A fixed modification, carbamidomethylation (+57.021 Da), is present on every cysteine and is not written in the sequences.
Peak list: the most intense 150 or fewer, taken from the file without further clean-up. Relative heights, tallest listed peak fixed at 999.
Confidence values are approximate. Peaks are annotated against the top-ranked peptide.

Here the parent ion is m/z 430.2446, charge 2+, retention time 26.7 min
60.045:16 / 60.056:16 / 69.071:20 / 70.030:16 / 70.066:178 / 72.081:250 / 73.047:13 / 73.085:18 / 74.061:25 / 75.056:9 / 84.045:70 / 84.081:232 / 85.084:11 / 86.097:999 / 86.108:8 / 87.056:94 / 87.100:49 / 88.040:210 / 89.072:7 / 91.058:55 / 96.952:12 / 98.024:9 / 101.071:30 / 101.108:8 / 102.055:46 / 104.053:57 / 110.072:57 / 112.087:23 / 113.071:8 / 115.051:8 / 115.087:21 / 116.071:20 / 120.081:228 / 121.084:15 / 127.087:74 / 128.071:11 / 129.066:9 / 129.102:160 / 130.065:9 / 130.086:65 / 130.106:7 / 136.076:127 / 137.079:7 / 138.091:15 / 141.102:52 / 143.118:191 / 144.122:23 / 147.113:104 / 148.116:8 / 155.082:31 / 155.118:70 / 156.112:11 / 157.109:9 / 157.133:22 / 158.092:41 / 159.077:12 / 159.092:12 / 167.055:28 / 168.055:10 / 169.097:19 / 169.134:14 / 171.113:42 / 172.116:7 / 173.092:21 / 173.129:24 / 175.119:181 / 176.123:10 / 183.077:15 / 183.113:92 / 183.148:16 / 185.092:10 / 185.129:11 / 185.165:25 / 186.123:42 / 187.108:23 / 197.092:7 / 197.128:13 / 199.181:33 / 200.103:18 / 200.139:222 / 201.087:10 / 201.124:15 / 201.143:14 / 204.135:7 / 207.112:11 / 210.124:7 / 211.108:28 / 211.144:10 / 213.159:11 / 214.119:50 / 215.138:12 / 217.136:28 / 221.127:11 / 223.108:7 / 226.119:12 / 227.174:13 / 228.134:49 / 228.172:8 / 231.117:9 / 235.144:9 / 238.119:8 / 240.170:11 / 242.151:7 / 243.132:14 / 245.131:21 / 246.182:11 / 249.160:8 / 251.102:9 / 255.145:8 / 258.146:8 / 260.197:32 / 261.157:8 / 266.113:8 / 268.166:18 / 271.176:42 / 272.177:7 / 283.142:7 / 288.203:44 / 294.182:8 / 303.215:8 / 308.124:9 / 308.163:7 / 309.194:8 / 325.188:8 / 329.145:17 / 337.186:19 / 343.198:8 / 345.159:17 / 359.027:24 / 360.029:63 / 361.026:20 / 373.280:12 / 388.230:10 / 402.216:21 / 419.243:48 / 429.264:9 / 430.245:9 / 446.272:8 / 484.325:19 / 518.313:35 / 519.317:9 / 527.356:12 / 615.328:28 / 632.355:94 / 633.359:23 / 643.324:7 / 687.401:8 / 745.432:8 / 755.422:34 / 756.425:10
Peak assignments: imm. V = 72.081 | imm. V+i = 73.085 | imm. L/I = 86.097 | a1 = 87.056 | imm. L/I+i = 87.100 | imm. M = 104.053 | imm. R-17 = 112.087 | y1-18 = 157.109 | y1-17 = 158.092 | y1 = 175.119 | y1+i = 176.123 | int(NV-28) = 186.123 | a2 = 200.139 | a2+i = 201.143 | b2-18 = 210.124 | b2-17 = 211.108 | int(NV) = 214.119 | int(ML-28) = 217.136 | b2 = 228.134 | int(VM) = 231.117 | int(ML) = 245.131 | y2-17 = 271.176 | y2-17+i = 272.177 | y2 = 288.203 | int(NVM) = 345.159 | y3-17 = 402.216 | y3 = 419.243 | precursor^2 = 430.245 | y4 = 518.313 | y4+i = 519.317 | y5-17 = 615.328 | y5 = 632.355 | y5+i = 633.359 | y6 = 745.432
Match: NLNVMLR
Match probability: 95%
Lower-ranked matches: none
Mods: none
Elemental formula: C36H66N12O10S
Monoisotopic mass: 858.4746 Da
Precursor error: +0.1 ppm
Intensity explained: 43%
Bond coverage: 6 of 6
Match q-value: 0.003
Observed mass: 858.475 Da
Residues the ladder does not order: none

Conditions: Enzyme used for proteolysis: trypsin. The peptide ions were fragmented by HCD.